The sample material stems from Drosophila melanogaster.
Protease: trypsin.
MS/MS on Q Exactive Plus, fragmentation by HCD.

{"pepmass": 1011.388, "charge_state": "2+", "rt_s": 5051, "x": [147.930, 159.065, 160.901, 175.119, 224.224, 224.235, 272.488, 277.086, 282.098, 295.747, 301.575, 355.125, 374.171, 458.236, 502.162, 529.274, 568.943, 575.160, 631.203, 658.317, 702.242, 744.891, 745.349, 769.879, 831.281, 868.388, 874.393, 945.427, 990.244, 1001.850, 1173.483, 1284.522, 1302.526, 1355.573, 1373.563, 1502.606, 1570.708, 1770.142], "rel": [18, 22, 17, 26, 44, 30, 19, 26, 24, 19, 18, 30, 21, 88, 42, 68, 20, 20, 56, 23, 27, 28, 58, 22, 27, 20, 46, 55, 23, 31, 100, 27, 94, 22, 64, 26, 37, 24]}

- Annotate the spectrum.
  175.119 = y1, 277.086 = int(M[Oxidation]E), 355.125 = b4-H2O, 458.236 = y4, 502.162 = b5-H2O, 529.274 = y5, 631.203 = b6-H2O, 658.317 = y6, 702.242 = b7-H2O, 745.349 = y7, 831.281 = b8-H2O, 874.393 = y8, 945.427 = y9, 1173.483 = y10, 1284.522 = y11-H2O, 1302.526 = y11, 1373.563 = y12, 1502.606 = y13

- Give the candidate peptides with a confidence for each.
  1. EGADM[Oxidation]EAEC[Nethylmaleimide]AESEAGPER (99%)

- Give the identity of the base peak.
  m/z 1173.483 is y10: the last 10 residues (CAESEAGPER), charge 1+.

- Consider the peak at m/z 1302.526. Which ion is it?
  The ion y11 accounts for m/z 1302.526: the last 11 residues (ECAESEAGPER), charge 1+.

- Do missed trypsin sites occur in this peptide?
  No missed cleavages.

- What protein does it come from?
  Ubiquitin carboxyl-terminal hydrolase (Usp5, Q9VZU7), residues 80 to 97.